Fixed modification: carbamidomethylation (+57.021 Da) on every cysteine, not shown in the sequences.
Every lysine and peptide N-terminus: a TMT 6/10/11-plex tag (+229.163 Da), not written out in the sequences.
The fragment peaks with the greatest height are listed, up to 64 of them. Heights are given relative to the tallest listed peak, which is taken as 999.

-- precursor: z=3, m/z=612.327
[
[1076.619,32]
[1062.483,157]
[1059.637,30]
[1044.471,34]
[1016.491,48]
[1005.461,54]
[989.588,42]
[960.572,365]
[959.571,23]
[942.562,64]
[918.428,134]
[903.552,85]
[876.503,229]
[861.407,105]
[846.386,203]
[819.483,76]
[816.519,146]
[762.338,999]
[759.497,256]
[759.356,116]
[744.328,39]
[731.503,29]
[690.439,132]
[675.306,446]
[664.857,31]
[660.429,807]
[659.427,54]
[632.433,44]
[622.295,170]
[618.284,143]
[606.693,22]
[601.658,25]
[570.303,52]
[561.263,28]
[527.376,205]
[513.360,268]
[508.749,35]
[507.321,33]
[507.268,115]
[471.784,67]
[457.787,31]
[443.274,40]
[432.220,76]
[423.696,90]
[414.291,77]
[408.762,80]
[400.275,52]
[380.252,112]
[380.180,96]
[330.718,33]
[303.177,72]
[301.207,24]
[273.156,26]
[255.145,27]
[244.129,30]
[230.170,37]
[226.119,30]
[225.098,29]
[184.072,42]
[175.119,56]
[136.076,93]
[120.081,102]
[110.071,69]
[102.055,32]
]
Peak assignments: 102.055: Imm-E | 110.071: Imm-H | 120.081: Imm-F | 136.076: Imm-Y | 175.119: y1+ | 230.170: tag ion | 301.207: b1+ | 380.180: y6++ | 414.291: b2+ | 423.696: y7++ | 507.268: y4+ | 508.749: y9++ | 527.376: b3+ | 622.295: y5+ | 664.857: b10++ | 690.439: b4+ | 759.356: y6+ | 819.483: b5+ | 846.386: y7+ | 876.503: b6+ | 989.588: b7+ | 1016.491: y9+ | 1076.619: b8+
Candidate: ALLYEGISHDFQGR (99%)
Calculated monoisotopic mass: 1833.9576 Da; Share of listed intensity explained: 29%; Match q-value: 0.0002; Source protein: Protein SPMIP1 (SPMIP1, A0A1B0GUX0); Position in protein: 97-110; Organism: Homo sapiens; Neutral mass: 1833.959 Da

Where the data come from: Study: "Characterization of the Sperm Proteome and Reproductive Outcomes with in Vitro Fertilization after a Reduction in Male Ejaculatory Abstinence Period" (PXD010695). This sample is of Homo sapiens origin. Sample details: material: sperm from semen; clinical group: normal. Protein digestion was performed with trypsin. Acquisition details: instrument Orbitrap Fusion, fragmentation HCD.